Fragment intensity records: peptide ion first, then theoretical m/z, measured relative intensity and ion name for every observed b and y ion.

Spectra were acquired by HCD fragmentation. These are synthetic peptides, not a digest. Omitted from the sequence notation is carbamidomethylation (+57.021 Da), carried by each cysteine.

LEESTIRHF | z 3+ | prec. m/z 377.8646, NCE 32
166.086 : 29 = y1
243.134 : 8 = b2
303.145 : 32 = y2
337.193 : 10 = y5^2+
380.709 : 20 = y6^2+
445.230 : 9 = y7^2+
459.246 : 45 = y3
572.330 : 43 = y4
673.378 : 45 = y5
760.410 : 100 = y6
889.453 : 12 = y7

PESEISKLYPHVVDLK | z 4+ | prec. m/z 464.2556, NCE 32
147.113 : 38 = y1
227.103 : 26 = b2
260.197 : 100 = y2
314.135 : 9 = b3
355.713 : 5 = y6^2+
375.224 : 7 = y3
404.240 : 15 = y7^2+
427.887 : 30 = b11^3+
433.587 : 2 = y11^3+
442.740 : 4 = b8^2+
443.177 : 27 = b4
460.910 : 10 = b12^3+
471.282 : 4 = y12^3+
474.292 : 18 = y4
485.771 : 4 = y8^2+
493.933 : 5 = b13^3+
524.271 : 8 = b9^2+
532.275 : 66 = b14^3+
542.313 : 4 = y9^2+
543.307 : 7 = y14^3+
556.261 : 9 = b5
572.798 : 10 = b10^2+
573.361 : 19 = y5
586.321 : 6 = y15^3+
606.361 : 6 = y10^2+
641.327 : 25 = b11^2+
643.293 : 5 = b6
649.877 : 7 = y11^2+
690.862 : 3 = b12^2+
710.420 : 6 = y6
797.909 : 6 = b14^2+
807.472 : 16 = y7
970.536 : 4 = y8
1047.536 : 3 = b9
1083.620 : 3 = y9

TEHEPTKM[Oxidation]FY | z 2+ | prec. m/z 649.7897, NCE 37
182.081 : 20 = y1
329.150 : 23 = y2
368.156 : 100 = b3
412.201 : 14 = b7^2+
476.185 : 8 = y3
485.719 : 5 = b8^2+
497.199 : 75 = b4
534.745 : 3 = y8^2+
604.280 : 9 = y4
695.299 : 8 = b6
705.328 : 4 = y5
802.380 : 19 = y6
823.394 : 16 = b7
931.423 : 2 = y7

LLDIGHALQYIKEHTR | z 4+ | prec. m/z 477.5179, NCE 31
175.119 : 7 = y1
207.116 : 1 = y3^2+
227.175 : 16 = b2
271.638 : 1 = y4^2+
276.167 : 6 = y2
325.187 : 1 = b6^2+
335.685 : 14 = y5^2+
342.202 : 6 = b3
392.227 : 6 = y6^2+
413.226 : 19 = y3
465.921 : 39 = y11^3+
473.759 : 9 = y7^2+
484.928 : 55 = y12^3+
522.623 : 42 = y13^3+
537.788 : 6 = y8^2+
542.268 : 38 = y4
560.965 : 100 = y14^3+
594.330 : 18 = y9^2+
598.660 : 55 = y15^3+
629.849 : 56 = y10^2+
670.363 : 62 = y5
698.378 : 22 = y11^2+
720.404 : 2 = b7
726.889 : 88 = y12^2+
783.431 : 32 = y13^2+
783.447 : 32 = y6
840.944 : 10 = y14^2+
946.510 : 18 = y7
1074.569 : 9 = y8
1124.610 : 1 = b10
1187.653 : 6 = y9
1258.690 : 4 = y10

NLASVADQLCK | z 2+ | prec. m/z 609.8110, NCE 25
147.113 : 4 = y1
228.134 : 59 = b2
299.171 : 28 = b3
307.143 : 8 = y2
386.203 : 6 = b4
417.213 : 1 = y7^2+
420.228 : 4 = y3
460.729 : 1 = y8^2+
485.272 : 2 = b5
496.247 : 3 = y9^2+
548.286 : 5 = y4
552.790 : 3 = y10^2+
556.309 : 2 = b6
663.313 : 12 = y5
671.336 : 1 = b7
734.350 : 43 = y6
799.394 : 1 = b8
833.419 : 19 = y7
912.479 : 1 = b9
920.451 : 73 = y8
991.488 : 100 = y9
1072.509 : 1 = b10

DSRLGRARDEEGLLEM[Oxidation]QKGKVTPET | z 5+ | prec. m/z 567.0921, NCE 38
120.066 : 88 = y1
249.108 : 5 = y2
287.168 : 3 = y8^3+
304.842 : 13 = b8^3+
343.185 : 32 = b9^3+
343.191 : 32 = b6^2+
346.161 : 40 = y3
359.167 : 4 = b3
386.199 : 11 = b10^3+
429.213 : 23 = b11^3+
447.209 : 6 = y4
448.220 : 39 = b12^3+
456.760 : 18 = b8^2+
472.251 : 6 = b4
485.915 : 68 = b13^3+
497.269 : 6 = y13^3+
514.273 : 47 = b9^2+
523.609 : 68 = b14^3+
566.624 : 100 = b15^3+
615.635 : 16 = b16^3+
643.316 : 12 = b11^2+
658.322 : 14 = b17^3+
671.827 : 24 = b12^2+
701.020 : 8 = b18^3+
720.027 : 9 = b19^3+
728.369 : 38 = b13^2+
731.393 : 11 = y7
784.911 : 16 = b14^2+
849.432 : 15 = b15^2+

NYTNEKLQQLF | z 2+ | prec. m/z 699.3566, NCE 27
166.086 : 53 = y1
278.114 : 82 = b2
279.170 : 57 = y2
379.161 : 26 = b3
407.229 : 8 = y3
493.204 : 7 = b4
496.246 : 15 = b8^2+
560.275 : 37 = b9^2+
616.817 : 20 = b10^2+
622.247 : 22 = b5
750.342 : 6 = b6
776.466 : 17 = y6
863.426 : 23 = b7
905.509 : 9 = y7
991.484 : 40 = b8
1019.552 : 36 = y8
1119.543 : 50 = b9
1120.600 : 100 = y9
1232.627 : 6 = b10

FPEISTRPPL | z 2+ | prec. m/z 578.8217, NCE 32
132.102 : 1 = y1
229.155 : 4 = y2
245.128 : 20 = b2
326.207 : 20 = y3
335.698 : 1 = y6^2+
374.171 : 24 = b3
416.222 : 1 = b7^2+
464.748 : 1 = b8^2+
482.309 : 6 = y4
487.255 : 4 = b4
505.287 : 66 = y9^2+
513.274 : 1 = b9^2+
574.287 : 1 = b5
583.356 : 18 = y5
670.388 : 100 = y6
783.472 : 93 = y7
831.436 : 4 = b7
912.515 : 91 = y8
1009.568 : 16 = y9

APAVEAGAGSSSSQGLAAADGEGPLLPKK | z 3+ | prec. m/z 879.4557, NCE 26
147.113 : 10 = y1
169.097 : 45 = b2
240.134 : 63 = b3
339.203 : 60 = b4
372.261 : 100 = y3
376.755 : 6 = y7^2+
468.245 : 56 = b5
469.787 : 37 = y9^2+
485.345 : 15 = y4
527.301 : 14 = y10^2+
539.282 : 44 = b6
562.819 : 7 = y11^2+
596.304 : 14 = b7
598.338 : 7 = y12^2+
633.856 : 13 = y13^2+
667.341 : 29 = b8
695.481 : 10 = y6
724.362 : 10 = b9
752.503 : 23 = y7
811.394 : 10 = b10
913.486 : 9 = y19^2+
938.567 : 51 = y9
957.002 : 9 = y20^2+
985.513 : 37 = y21^2+
1021.032 : 10 = y22^2+
1049.542 : 32 = y23^2+
1053.594 : 80 = y10
1085.061 : 27 = y24^2+
1124.631 : 57 = y11
1195.668 : 51 = y12
1199.116 : 14 = y26^2+
1234.635 : 7 = y27^2+
1257.571 : 28 = b15
1266.705 : 40 = y13
1370.655 : 7 = b16
1436.811 : 16 = y15

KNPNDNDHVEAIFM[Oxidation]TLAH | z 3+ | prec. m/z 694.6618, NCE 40
156.077 : 100 = y1
227.114 : 29 = y2
243.145 : 9 = b2
340.198 : 7 = y3
441.246 : 5 = y4
468.202 : 10 = b8^2+
517.736 : 3 = b9^2+
582.257 : 9 = b10^2+
617.776 : 16 = b11^2+
674.318 : 3 = b12^2+
735.349 : 4 = y6
798.338 : 10 = b7
935.397 : 3 = b8
1048.513 : 1 = y9